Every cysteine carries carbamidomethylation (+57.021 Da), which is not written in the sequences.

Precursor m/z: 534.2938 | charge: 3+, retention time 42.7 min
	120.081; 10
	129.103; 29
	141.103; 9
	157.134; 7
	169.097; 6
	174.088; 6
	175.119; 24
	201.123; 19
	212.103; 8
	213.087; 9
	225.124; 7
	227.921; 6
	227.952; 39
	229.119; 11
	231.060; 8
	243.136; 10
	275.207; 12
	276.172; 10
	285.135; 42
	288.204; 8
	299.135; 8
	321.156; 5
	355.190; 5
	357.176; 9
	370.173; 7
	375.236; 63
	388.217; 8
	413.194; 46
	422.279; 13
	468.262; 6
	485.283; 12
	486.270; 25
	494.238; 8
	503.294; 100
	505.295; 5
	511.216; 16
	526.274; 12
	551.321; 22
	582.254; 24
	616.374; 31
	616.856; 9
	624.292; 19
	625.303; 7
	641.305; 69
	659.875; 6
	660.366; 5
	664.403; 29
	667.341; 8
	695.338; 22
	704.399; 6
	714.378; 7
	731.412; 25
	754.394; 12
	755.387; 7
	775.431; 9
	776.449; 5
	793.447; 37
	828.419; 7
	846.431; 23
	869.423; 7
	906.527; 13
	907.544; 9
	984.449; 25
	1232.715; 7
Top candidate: APNSPDILEIEFKK
Estimated confidence: very strong
Next best: none in contention
Theoretical neutral mass: 1599.8508 Da
Precursor error: +5.5 ppm
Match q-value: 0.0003
Precursor neutral mass: 1599.860 Da
Residues whose order the peaks leave open: A1-P2, P5-D6
Peak labels:
Imm-F: 120.081
y1-H2O: 129.103
a2: 141.103
b2: 169.097
y2: 275.207
PNS internal: 299.135
b4: 370.173
y6-H2O++: 388.217
y3: 422.279
PNSPD internal: 511.216
y4: 551.321
b6: 582.254
y11++: 659.875
y5: 664.403
a7: 667.341
b7: 695.338
y6-H2O: 775.431
y6: 793.447
y7: 906.527
Probable second peptide in the scan: FHQLDIDDLQSIR [z=3] - y1 175.119, b2 285.135, y2 288.204, y3 375.236, b3 413.194, y4 503.294, b5 641.305, y6 731.412, b6 754.394, y7 846.431, b7 869.423, b8 984.449

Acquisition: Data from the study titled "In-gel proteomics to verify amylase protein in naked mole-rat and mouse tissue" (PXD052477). Species in the dataset: Mus musculus and Heterocephalus glaber. Sample conditions: extract: in-gel tryptic digest. Cleaved with trypsin. The measurements used Orbitrap Exploris 480 as the mass spectrometer and HCD for fragmentation.